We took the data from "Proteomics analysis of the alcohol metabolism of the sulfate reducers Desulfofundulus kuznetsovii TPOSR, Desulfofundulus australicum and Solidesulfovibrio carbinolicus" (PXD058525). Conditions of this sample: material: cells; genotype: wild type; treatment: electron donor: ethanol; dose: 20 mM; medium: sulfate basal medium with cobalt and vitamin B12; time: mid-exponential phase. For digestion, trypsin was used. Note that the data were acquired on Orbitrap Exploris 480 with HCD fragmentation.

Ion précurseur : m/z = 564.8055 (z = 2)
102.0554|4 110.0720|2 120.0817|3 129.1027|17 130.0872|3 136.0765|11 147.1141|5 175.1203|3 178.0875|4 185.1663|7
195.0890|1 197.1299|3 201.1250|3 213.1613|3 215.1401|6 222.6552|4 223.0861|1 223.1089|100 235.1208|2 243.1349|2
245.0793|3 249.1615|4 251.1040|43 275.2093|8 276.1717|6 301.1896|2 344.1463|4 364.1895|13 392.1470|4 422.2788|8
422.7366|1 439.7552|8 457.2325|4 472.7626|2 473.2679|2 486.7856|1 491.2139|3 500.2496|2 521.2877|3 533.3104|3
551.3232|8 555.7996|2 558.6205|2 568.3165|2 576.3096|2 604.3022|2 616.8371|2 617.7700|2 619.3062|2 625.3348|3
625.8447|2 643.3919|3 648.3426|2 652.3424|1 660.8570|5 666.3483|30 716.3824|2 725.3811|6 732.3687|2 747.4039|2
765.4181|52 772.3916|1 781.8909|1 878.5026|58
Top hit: SYLVDEFKK (confidence 99%)
Modified residues: none
Calculated monoisotopic mass: 1127.5863 Da
Error: +9.0 ppm
Backbone bonds with an ion: 8 of 8
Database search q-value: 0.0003
Measured neutral mass: 1127.596 Da
Order not shown by the fragments: none
Ion assignments:
a2	223.11
y7	878.50
y6	765.42
b2	251.10
y5	666.35
y1-H2O	129.10
b3	364.19
imm. Y	136.08
y7++	439.76
y4	551.32
y2	275.21
y3	422.28
LV-CO internal	185.17
FK internal	276.17
y1	147.11
imm. E	102.06
VDE internal	344.15
LVDE internal	457.23
DEF internal	392.15
y8++	521.29
imm. F	120.08
LV internal	213.16
VDEF internal	491.21
y1-NH3	130.09
DE internal	245.08
y4-H2O	533.31
y6-H2O	747.40
p-H2O++	555.80
y5-H2O	648.34